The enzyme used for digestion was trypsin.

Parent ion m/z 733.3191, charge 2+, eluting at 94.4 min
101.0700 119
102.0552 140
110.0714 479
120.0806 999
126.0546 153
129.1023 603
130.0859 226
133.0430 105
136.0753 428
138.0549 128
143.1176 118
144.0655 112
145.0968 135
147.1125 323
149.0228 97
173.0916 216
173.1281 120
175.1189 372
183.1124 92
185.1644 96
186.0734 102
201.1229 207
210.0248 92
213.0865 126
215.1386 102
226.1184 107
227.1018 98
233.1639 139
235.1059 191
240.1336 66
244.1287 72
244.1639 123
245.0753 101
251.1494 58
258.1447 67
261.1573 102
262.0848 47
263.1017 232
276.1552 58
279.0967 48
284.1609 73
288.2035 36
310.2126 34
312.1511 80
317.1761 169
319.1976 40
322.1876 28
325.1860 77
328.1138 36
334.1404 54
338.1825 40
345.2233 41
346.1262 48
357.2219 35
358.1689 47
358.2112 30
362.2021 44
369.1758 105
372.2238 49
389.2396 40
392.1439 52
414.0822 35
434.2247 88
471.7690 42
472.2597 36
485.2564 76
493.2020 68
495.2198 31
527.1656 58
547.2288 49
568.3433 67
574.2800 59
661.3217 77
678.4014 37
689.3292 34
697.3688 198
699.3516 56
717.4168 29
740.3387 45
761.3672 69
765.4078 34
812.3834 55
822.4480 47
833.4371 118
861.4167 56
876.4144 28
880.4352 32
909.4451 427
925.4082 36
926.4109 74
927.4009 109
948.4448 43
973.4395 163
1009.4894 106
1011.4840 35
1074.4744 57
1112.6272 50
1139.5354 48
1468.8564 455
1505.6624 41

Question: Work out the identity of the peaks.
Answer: y1 +R at 175.1189; y2 +L at 288.2035; y5 +YM(ox)Y at 761.3672; y7 +PD at 973.4395; y8 +T at 1074.4744; b2 +FD at 263.1017; b3 +E at 392.1439; b4 +T at 493.2020; y5-CH4SO at 697.3688; y7-CH4SO at 909.4451; y9-CH4SO at 1139.5354; a2 at 235.1059; internal DET-H2O at 328.1138; internal DET at 346.1262; imm E at 102.0552; imm F at 120.0806; imm Y at 136.0753

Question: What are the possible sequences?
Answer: FDETPDYM(ox)YLR
Match confidence: confident, 99%

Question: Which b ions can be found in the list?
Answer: b2, b3 and b4.

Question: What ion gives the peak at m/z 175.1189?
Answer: Peak at m/z 175.1189, assigned y1: the last residue (R), charge 1+.